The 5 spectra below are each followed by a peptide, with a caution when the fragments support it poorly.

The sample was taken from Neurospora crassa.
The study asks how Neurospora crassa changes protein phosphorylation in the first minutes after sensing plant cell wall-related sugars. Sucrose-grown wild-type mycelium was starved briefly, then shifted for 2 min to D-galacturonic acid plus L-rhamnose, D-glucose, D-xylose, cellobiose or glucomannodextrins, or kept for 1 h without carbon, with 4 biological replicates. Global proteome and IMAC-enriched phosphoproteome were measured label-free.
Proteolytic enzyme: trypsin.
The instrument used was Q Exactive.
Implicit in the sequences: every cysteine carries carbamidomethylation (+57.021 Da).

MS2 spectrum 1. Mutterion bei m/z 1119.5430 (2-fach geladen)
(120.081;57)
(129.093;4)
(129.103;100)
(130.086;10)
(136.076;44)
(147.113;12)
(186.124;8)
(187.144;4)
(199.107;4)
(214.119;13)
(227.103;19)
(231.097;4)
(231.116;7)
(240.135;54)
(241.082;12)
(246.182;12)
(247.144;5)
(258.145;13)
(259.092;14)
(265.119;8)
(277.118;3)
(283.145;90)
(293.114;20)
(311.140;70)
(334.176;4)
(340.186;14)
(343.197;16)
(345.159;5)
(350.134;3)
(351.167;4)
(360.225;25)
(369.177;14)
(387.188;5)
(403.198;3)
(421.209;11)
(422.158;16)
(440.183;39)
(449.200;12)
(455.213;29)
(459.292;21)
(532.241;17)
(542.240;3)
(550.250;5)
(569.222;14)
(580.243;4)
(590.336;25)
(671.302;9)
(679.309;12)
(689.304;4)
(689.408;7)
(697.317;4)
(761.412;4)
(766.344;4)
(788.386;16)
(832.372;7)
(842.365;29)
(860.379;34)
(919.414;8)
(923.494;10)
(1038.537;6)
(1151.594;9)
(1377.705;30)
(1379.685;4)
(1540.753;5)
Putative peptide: FYEEKYPEIDSFVMVNVK selected as M+1
Match confidence: 0.99
Ion assignments:
(120.081;57) [immonium F]
(129.093;4) [?]
(129.103;100) [y_1-H2O]
(130.086;10) [y_1-NH3]
(136.076;44) [immonium Y]
(147.113;12) [y_1]
(186.124;8) [int VN-CO]
(187.144;4) [?]
(199.107;4) [int PE-CO]
(214.119;13) [int VN]
(227.103;19) [int PE]
(231.097;4) [int EE-CO]
(231.116;7) [int VM]
(240.135;54) [int EK-H2O]
(241.082;12) [int EE-H2O]
(246.182;12) [y_2]
(247.144;5) [int FV]
(258.145;13) [int EK]
(259.092;14) [int EE]
(265.119;8) [int YE-CO]
(277.118;3) [?]
(283.145;90) [a_2]
(293.114;20) [int YE]
(311.140;70) [b_2]
(334.176;4) [int SFV]
(340.186;14) [int PEI]
(343.197;16) [y_3-NH3]
(345.159;5) [int MVN]
(350.134;3) [int DSF]
(351.167;4) [?]
(360.225;25) [y_3]
(369.177;14) [int EEK-H2O]
(387.188;5) [int EEK]
(403.198;3) [int EKY-H2O]
(421.209;11) [int EKY]
(422.158;16) [int YEE]
(440.183;39) [b_3]
(449.200;12) [int DSFV]
(455.213;29) [int PEID]
(459.292;21) [y_4]
(532.241;17) [?]
(542.240;3) [?]
(550.250;5) [int YEEK]
(569.222;14) [b_4]
(580.243;4) [?]
(590.336;25) [y_5]
(671.302;9) [?]
(679.309;12) [b_5-H2O]
(689.304;4) [?]
(689.408;7) [y_6]
(697.317;4) [b_5]
(761.412;4) [?]
(766.344;4) [b_12-NH3 2+]
(788.386;16) [?]
(832.372;7) [?]
(842.365;29) [b_6-H2O]
(860.379;34) [b_6]
(919.414;8) [?]
(923.494;10) [y_8]
(1038.537;6) [y_9]
(1151.594;9) [y_10]
(1377.705;30) [y_12]
(1379.685;4) [?]
(1540.753;5) [y_13]

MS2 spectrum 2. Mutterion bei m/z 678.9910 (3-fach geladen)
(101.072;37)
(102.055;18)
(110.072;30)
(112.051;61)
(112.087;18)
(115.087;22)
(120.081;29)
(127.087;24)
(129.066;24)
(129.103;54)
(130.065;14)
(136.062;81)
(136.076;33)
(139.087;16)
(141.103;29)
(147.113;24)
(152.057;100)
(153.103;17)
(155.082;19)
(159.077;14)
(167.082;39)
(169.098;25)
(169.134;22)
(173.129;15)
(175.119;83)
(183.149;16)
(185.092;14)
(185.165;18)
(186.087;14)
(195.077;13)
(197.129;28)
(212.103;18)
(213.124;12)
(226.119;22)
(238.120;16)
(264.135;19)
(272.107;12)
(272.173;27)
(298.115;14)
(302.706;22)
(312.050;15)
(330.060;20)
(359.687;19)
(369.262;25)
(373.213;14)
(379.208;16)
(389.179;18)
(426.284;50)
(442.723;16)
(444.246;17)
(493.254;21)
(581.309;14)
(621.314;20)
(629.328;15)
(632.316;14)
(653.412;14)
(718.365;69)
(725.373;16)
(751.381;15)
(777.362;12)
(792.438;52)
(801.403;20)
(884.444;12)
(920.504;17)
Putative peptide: RLVGPPGDAGNTT(ph)PQNGFR selected as M+1
Match confidence: 0.95
Also possible: RLVGPPGDAGNT(ph)TPQNGFR selected as M+1 - 0.05
The fragments leave the site open.
Ion assignments for the leading candidate:
(101.072;37) [immonium Q]
(102.055;18) [?]
(110.072;30) [?]
(112.051;61) [?]
(112.087;18) [immonium R-NH3]
(115.087;22) [?]
(120.081;29) [immonium F]
(127.087;24) [b_2-NH3 2+]
(129.066;24) [?]
(129.103;54) [?]
(130.065;14) [?]
(136.062;81) [?]
(136.076;33) [?]
(139.087;16) [?]
(141.103;29) [?]
(147.113;24) [?]
(152.057;100) [?]
(153.103;17) [?]
(155.082;19) [?]
(159.077;14) [?]
(167.082;39) [?]
(169.098;25) [?]
(169.134;22) [?]
(173.129;15) [?]
(175.119;83) [y_1]
(183.149;16) [?]
(185.092;14) [?]
(185.165;18) [?]
(186.087;14) [?]
(195.077;13) [?]
(197.129;28) [?]
(212.103;18) [?]
(213.124;12) [?]
(226.119;22) [?]
(238.120;16) [?]
(264.135;19) [?]
(272.107;12) [?]
(272.173;27) [?]
(298.115;14) [?]
(302.706;22) [?]
(312.050;15) [?]
(330.060;20) [?]
(359.687;19) [y_6 2+]
(369.262;25) [b_3]
(373.213;14) [?]
(379.208;16) [y_3]
(389.179;18) [?]
(426.284;50) [b_4]
(442.723;16) [?]
(444.246;17) [?]
(493.254;21) [y_4]
(581.309;14) [?]
(621.314;20) [y_5]
(629.328;15) [?]
(632.316;14) [?]
(653.412;14) [?]
(718.365;69) [y_6]
(725.373;16) [?]
(751.381;15) [?]
(777.362;12) [?]
(792.438;52) [b_8]
(801.403;20) [y_7-H3PO4]
(884.444;12) [?]
(920.504;17) [b_10]

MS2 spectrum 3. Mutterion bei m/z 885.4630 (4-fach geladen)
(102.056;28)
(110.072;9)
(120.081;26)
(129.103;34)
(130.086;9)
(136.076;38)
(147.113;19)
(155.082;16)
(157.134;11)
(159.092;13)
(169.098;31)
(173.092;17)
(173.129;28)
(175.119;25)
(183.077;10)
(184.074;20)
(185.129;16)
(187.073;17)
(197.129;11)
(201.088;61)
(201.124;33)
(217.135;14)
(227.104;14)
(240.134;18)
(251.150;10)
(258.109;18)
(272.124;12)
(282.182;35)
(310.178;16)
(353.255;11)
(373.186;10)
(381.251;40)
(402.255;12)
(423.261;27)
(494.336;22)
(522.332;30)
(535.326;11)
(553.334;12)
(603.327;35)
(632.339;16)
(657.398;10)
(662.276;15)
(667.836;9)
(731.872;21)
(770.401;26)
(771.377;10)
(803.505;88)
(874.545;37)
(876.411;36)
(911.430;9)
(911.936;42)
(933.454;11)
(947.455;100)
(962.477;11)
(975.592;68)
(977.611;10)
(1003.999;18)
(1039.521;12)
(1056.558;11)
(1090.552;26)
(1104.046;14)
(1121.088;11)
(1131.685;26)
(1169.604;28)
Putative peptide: VADKLRDEYPFGASSDAALAEAEGVTAPAIVLYK selected as M+1
Match confidence: 0.99
Ion assignments:
(102.056;28) [immonium E]
(110.072;9) [?]
(120.081;26) [immonium F]
(129.103;34) [y_1-H2O]
(130.086;9) [y_1-NH3]
(136.076;38) [immonium Y]
(147.113;19) [y_1]
(155.082;16) [int TA-H2O]
(157.134;11) [int AL-CO]
(159.092;13) [?]
(169.098;31) [int AP]
(173.092;17) [int TA]
(173.129;28) [int VT-CO]
(175.119;25) [?]
(183.077;10) [int AE-H2O]
(184.074;20) [?]
(185.129;16) [int AL]
(187.073;17) [int AD]
(197.129;11) [?]
(201.088;61) [int AE]
(201.124;33) [int VT]
(217.135;14) [?]
(227.104;14) [?]
(240.134;18) [int APA]
(251.150;10) [?]
(258.109;18) [int DAA]
(272.124;12) [int AEA]
(282.182;35) [int PAI]
(310.178;16) [y_2]
(353.255;11) [?]
(373.186;10) [int PFGA]
(381.251;40) [int PAIV]
(402.255;12) [y_7 2+]
(423.261;27) [y_3]
(494.336;22) [int PAIVL]
(522.332;30) [y_4]
(535.326;11) [?]
(553.334;12) [?]
(603.327;35) [?]
(632.339;16) [?]
(657.398;10) [int PAIVLY]
(662.276;15) [?]
(667.836;9) [b_11 2+]
(731.872;21) [b_13 2+]
(770.401;26) [?]
(771.377;10) [?]
(803.505;88) [y_7]
(874.545;37) [y_8]
(876.411;36) [b_16 2+]
(911.430;9) [?]
(911.936;42) [b_17 2+]
(933.454;11) [?]
(947.455;100) [b_18 2+]
(962.477;11) [?]
(975.592;68) [y_9]
(977.611;10) [?]
(1003.999;18) [b_19 2+]
(1039.521;12) [b_20 2+]
(1056.558;11) [?]
(1090.552;26) [b_9]
(1104.046;14) [b_21 2+]
(1121.088;11) [?]
(1131.685;26) [y_11]
(1169.604;28) [b_10-H2O]

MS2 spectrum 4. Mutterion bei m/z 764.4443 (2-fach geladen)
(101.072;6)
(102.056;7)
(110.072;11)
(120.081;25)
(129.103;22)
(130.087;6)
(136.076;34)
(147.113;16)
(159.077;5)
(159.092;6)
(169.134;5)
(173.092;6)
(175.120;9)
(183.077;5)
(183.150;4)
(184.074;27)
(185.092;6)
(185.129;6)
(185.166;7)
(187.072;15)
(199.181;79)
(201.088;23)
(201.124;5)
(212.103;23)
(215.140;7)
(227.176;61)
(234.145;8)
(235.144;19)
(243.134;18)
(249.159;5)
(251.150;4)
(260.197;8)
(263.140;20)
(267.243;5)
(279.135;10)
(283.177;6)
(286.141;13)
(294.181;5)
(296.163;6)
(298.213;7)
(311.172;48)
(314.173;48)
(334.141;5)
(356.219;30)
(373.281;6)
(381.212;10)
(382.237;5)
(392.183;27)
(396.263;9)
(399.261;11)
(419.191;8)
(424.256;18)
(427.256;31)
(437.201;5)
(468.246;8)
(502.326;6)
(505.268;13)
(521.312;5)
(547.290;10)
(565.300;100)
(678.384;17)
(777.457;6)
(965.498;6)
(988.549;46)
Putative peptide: LIEALPNVLPSFSK
Match confidence: 0.99
Ion assignments:
(101.072;6) [?]
(102.056;7) [immonium E]
(110.072;11) [?]
(120.081;25) [immonium F]
(129.103;22) [y_1-H2O]
(130.087;6) [y_1-NH3]
(136.076;34) [?]
(147.113;16) [y_1]
(159.077;5) [?]
(159.092;6) [?]
(169.134;5) [?]
(173.092;6) [int EA-CO]
(175.120;9) [?]
(183.077;5) [int EA-H2O]
(183.150;4) [?]
(184.074;27) [?]
(185.092;6) [int PS]
(185.129;6) [int AL]
(185.166;7) [?]
(187.072;15) [?]
(199.181;79) [a_2]
(201.088;23) [int EA]
(201.124;5) [?]
(212.103;23) [int PN]
(215.140;7) [int IE-CO]
(227.176;61) [b_2]
(234.145;8) [y_2]
(235.144;19) [?]
(243.134;18) [int IE]
(249.159;5) [?]
(251.150;4) [?]
(260.197;8) [?]
(263.140;20) [?]
(267.243;5) [?]
(279.135;10) [?]
(283.177;6) [?]
(286.141;13) [?]
(294.181;5) [?]
(296.163;6) [int IEA-H2O]
(298.213;7) [?]
(311.172;48) [int PNV]
(314.173;48) [int IEA]
(334.141;5) [?]
(356.219;30) [b_3]
(373.281;6) [?]
(381.212;10) [y_3]
(382.237;5) [?]
(392.183;27) [?]
(396.263;9) [?]
(399.261;11) [a_4]
(419.191;8) [int PSFS]
(424.256;18) [int LPNV]
(427.256;31) [b_4]
(437.201;5) [?]
(468.246;8) [y_4]
(502.326;6) [?]
(505.268;13) [?]
(521.312;5) [int PNVLP]
(547.290;10) [y_5-H2O]
(565.300;100) [y_5]
(678.384;17) [y_6]
(777.457;6) [y_7]
(965.498;6) [?]
(988.549;46) [y_9]

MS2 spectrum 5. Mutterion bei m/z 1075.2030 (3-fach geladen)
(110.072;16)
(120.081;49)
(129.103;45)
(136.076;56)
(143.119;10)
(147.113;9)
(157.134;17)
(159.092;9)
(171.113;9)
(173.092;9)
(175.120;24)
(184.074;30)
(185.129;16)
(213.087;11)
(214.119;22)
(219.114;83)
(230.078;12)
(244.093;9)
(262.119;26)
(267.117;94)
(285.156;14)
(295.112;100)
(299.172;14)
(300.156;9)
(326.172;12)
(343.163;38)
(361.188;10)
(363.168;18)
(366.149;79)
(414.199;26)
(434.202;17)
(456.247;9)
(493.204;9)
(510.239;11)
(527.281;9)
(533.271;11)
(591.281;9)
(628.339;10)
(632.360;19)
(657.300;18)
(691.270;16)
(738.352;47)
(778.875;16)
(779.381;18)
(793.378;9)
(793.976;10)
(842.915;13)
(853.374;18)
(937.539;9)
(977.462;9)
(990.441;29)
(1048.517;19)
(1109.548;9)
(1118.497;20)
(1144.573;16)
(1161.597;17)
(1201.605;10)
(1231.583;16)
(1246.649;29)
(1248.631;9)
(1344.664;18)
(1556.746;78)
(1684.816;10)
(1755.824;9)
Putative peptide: YMALNDLLATFN(deam)VAKPDILQHDFNTSNR selected as M+1
Match confidence: 0.65
Also possible: YMALNDLLATFNVAKPDILQHDFNTSNR selected as M+2 - 0.10; YMALN(deam)DLLATFNVAKPDILQHDFNTSNR selected as M+1 - 0.10
The 1 Da shift has two readings: isotope or deamidation.
Ion assignments for the leading candidate:
(110.072;16) [immonium H]
(120.081;49) [immonium F]
(129.103;45) [?]
(136.076;56) [immonium Y]
(143.119;10) [int VA-CO]
(147.113;9) [?]
(157.134;17) [int AL-CO]
(159.092;9) [?]
(171.113;9) [int VA]
(173.092;9) [int AT]
(175.120;24) [y_1]
(184.074;30) [?]
(185.129;16) [int AL]
(213.087;11) [int PD]
(214.119;22) [?]
(219.114;83) [?]
(230.078;12) [int ND]
(244.093;9) [?]
(262.119;26) [int FN]
(267.117;94) [a_2]
(285.156;14) [?]
(295.112;100) [b_2]
(299.172;14) [int ALN]
(300.156;9) [?]
(326.172;12) [int PDI]
(343.163;38) [int LND]
(361.188;10) [?]
(363.168;18) [int FNT]
(366.149;79) [b_3]
(414.199;26) [int ALND]
(434.202;17) [?]
(456.247;9) [int LNDL]
(493.204;9) [?]
(510.239;11) [?]
(527.281;9) [?]
(533.271;11) [?]
(591.281;9) [y_5]
(628.339;10) [?]
(632.360;19) [?]
(657.300;18) [?]
(691.270;16) [b_6-NH3]
(738.352;47) [y_6]
(778.875;16) [y_13 2+]
(779.381;18) [y_13 2+ 13C]
(793.378;9) [?]
(793.976;10) [?]
(842.915;13) [y_14 2+]
(853.374;18) [y_7]
(937.539;9) [?]
(977.462;9) [?]
(990.441;29) [y_8]
(1048.517;19) [?]
(1109.548;9) [y_19 2+]
(1118.497;20) [y_9]
(1144.573;16) [?]
(1161.597;17) [?]
(1201.605;10) [y_21 2+]
(1231.583;16) [y_10]
(1246.649;29) [?]
(1248.631;9) [?]
(1344.664;18) [y_11]
(1556.746;78) [y_13]
(1684.816;10) [y_14]
(1755.824;9) [?]